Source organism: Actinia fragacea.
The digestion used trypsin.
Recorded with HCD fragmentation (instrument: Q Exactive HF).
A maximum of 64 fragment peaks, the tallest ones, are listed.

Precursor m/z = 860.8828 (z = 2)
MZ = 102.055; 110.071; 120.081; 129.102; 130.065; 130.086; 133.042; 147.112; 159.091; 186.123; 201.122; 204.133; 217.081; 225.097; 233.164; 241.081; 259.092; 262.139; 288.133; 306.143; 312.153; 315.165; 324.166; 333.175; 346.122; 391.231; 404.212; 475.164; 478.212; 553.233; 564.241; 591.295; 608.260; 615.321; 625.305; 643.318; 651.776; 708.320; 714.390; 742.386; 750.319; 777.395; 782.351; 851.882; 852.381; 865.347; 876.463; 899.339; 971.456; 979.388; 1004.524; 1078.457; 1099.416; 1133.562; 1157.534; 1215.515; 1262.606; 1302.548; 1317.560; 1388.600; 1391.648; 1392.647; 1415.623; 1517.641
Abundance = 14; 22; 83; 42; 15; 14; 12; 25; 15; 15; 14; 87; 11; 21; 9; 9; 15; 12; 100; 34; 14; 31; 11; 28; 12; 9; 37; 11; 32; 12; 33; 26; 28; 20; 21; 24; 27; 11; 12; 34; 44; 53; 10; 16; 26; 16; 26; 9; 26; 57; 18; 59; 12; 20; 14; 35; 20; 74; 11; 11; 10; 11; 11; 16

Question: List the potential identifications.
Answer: GTFISHVNDWC(+57.02)AEGK
Reliability: 90%

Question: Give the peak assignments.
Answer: imm(E) = 102.055, imm(H) = 110.071, imm(F) = 120.081, y1-H2O = 129.102, y1-NH3 = 130.086, imm(C(cam)) = 133.042, y1 = 147.112, imm(W) = 159.091, y2-H2O = 186.123, internal IS = 201.122, y2 = 204.133, internal SH = 225.097, b3-H2O = 288.133, b3 = 306.143, y3-H2O = 315.165, internal SHV = 324.166, y3 = 333.175, y4 = 404.212, y5 = 564.241, y10²⁺ = 608.260, a6 = 615.321, b6-H2O = 625.305, b6 = 643.318, y11²⁺ = 651.776, y12²⁺ = 708.320, a7 = 714.390, b7 = 742.386, y6 = 750.319, p-H2O²⁺ = 851.882, p-NH3²⁺ = 852.381, y7 = 865.347, b9 = 971.456, y8 = 979.388, y9 = 1078.457, b10 = 1157.534, y10 = 1215.515, y11 = 1302.548, b11 = 1317.560, b12 = 1388.600, y12 = 1415.623, b13 = 1517.641